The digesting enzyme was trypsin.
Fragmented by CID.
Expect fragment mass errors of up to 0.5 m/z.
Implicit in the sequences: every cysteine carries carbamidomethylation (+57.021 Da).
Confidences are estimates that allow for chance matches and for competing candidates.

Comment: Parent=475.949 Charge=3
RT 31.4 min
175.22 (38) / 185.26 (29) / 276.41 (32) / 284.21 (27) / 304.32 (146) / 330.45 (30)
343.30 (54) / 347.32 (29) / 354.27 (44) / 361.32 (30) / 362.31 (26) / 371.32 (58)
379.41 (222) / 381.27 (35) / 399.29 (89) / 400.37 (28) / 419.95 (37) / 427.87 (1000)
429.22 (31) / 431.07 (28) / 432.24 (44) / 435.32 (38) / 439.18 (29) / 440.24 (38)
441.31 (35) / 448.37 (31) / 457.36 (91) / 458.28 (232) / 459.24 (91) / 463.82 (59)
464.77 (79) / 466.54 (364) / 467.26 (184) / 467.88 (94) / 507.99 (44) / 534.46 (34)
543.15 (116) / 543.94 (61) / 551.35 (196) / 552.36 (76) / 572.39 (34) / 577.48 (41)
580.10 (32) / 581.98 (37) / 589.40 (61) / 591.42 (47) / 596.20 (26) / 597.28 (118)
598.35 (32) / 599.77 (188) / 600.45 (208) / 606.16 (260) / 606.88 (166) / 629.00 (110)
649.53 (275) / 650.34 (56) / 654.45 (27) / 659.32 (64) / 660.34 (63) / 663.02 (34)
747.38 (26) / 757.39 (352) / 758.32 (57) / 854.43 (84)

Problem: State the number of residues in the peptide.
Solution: The peptide is 13 residues long.

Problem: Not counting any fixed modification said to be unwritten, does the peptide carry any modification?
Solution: Modifications to report: none.

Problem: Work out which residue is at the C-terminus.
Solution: Arginine, i.e. R.

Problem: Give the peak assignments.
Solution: 435.32 [y3], 572.39 [y4], 659.32 [y5], 543.15 [y10++], 599.77 [y11++], 649.53 [y12++], 597.28 [b6], 654.45 [b7], 854.43 [b9], 427.87 [b9++], 598.35 [b6 13C]

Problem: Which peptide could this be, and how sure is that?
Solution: KVIAANGLSHFIR
Confidence: 0.99

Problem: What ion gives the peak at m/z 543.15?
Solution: Peak at m/z 543.15, assigned y10++: the last 10 residues (AANGLSHFIR), charge 2+.

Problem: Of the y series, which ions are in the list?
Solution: y3, y4, y5, y10, y11 and y12.

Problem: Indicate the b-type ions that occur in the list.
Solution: b6, b7 and b9.

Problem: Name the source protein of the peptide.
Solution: type I protein arginine methyltransferase (CHLRE_02g141626v5, A0A2K3E4A6), residues 219 to 231.